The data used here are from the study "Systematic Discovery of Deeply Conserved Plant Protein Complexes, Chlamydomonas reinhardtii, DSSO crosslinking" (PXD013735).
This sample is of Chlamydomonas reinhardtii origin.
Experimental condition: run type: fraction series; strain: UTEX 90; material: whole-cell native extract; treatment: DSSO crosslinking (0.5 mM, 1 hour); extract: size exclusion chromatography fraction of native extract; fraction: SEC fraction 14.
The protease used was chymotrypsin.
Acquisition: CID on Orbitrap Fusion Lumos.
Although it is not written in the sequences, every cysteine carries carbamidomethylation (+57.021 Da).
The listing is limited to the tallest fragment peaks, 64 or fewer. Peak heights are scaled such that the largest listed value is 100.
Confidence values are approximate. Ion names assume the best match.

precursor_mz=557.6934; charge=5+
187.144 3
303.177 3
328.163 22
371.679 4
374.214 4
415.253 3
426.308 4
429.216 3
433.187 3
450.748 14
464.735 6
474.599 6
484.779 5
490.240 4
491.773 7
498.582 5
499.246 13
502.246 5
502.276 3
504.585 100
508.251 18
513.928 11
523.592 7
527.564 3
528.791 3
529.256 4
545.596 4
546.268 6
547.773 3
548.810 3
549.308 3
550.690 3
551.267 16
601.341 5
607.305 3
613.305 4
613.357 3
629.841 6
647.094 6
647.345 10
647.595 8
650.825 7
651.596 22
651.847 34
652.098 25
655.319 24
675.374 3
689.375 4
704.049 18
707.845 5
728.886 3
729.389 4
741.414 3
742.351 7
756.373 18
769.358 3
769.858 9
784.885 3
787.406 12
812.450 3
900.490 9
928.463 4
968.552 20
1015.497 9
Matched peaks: 655.319 y(5); 704.049 y(19)³⁺; 433.187 b(3); 546.268 b(4)
Best candidate: REM[Oxidation]IESGVIKLGDKRGESKCTLVY
Posterior probability: 0.60
Not ruled out: none of these (confidence 0.40)
Observed mass: 2783.431 Da